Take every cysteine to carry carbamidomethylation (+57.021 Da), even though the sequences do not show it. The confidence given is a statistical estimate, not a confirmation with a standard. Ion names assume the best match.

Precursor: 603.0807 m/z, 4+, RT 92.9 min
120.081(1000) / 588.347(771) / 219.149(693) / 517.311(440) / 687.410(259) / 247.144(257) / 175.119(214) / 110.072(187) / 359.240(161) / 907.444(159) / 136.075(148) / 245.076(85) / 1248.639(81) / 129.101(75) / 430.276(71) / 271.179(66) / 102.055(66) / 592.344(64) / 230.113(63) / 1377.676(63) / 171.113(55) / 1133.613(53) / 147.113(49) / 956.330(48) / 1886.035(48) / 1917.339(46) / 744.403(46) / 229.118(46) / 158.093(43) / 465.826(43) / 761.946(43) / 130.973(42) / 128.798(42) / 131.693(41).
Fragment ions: 102.055 [immonium E] | 110.072 [immonium H] | 120.081 [immonium F] | 158.093 [y1-NH3] | 171.113 [internal-VA] | 175.119 [y1] | 219.149 [a2] | 229.118 [internal-LD] | 230.113 [internal-ASA] | 245.076 [internal-DE] | 247.144 [b2] | 271.179 [y2-NH3] | 359.240 [y3] | 430.276 [y4] | 517.311 [y5] | 588.347 [y6] | 687.410 [y7]
Candidate peptides:
1) FVADEELVHLLLDEVVASAALR 0.90
Monoisotopic mass: 2408.2951 Da; Cleavages seen: 7 of 21; Protein: Vacuolar protein sorting-associated protein 51 homolog (Vps51, Q3UVL4); Neutral mass: 2408.294 Da

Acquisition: The sample derives from Mus musculus. Experimental condition: strain: C57BL/6J; material: hippocampus; time: 7 days after status epilepticus induction. Digestion enzyme: trypsin. The instrument was Q Exactive.